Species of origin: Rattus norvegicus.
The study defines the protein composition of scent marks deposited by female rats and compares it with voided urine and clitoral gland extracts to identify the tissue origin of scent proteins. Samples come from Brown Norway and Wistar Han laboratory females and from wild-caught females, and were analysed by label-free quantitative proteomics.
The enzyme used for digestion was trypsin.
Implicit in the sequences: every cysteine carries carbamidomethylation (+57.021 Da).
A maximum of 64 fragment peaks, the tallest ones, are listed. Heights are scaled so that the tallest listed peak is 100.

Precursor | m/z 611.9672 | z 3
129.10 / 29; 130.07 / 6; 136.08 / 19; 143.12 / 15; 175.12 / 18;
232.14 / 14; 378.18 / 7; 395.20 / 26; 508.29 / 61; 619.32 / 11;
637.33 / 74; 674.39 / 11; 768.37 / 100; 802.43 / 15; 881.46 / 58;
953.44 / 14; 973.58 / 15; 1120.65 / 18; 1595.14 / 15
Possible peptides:
1. FKDGETFQLMELYGR	near certain
Molecular formula: C83H124N20O25S; Precursor error: +1.7 ppm; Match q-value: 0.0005
Explained peaks:
136.08: imm. Y
175.12: y1
232.14: y2
378.18: y3-NH3
395.20: y3
508.29: y4
619.32: y5-H2O
637.33: y5
768.37: y6
881.46: y7
953.44: b8